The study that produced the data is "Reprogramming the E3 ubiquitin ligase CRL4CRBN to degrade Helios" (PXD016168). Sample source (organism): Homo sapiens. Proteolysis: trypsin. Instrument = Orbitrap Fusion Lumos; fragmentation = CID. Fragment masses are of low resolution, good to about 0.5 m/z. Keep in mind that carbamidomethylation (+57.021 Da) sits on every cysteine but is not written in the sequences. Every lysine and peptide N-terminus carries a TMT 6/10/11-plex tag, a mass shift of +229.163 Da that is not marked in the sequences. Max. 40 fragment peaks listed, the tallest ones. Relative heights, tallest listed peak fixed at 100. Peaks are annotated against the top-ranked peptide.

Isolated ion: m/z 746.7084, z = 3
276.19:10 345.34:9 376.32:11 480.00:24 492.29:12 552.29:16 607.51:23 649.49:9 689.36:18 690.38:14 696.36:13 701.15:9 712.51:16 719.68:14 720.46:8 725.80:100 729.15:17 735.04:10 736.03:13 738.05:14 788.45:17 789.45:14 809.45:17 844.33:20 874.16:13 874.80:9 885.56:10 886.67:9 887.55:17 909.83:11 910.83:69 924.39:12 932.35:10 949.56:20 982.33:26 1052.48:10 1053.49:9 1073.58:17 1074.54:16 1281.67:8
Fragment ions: 725.80 [b11 2+] | 982.33 [b15 2+] | 480.00 [y8 2+] | 844.33 [b13 2+] | 689.36 [y5] | 809.45 [b5] | 788.45 [y6] | 1073.58 [y9] | 552.29 [y4] | 696.36 [b4] | 874.16 [y15 2+] | 924.39 [b6] | 492.29 [b2] | 276.19 [y2] | 1052.48 [b7] | 345.34 [y5 2+]
Putative peptide: M[Oxidation]N[Deamidated]GFIDQIDGIVHFETR (prob. 0.98)
Elemental formula: C96[13C]4H153N24[15N]O31S
Calculated mass: 2237.0990 Da
Mass error: +2.0 ppm
Matched intensity: 48%
Bond coverage: 11 of 16
Species: Homo sapiens
Neutral mass: 2237.103 Da
Order not fixed by the main ion series: M1-N2, G3-F4, G10-I11, F14-E15, T16-R17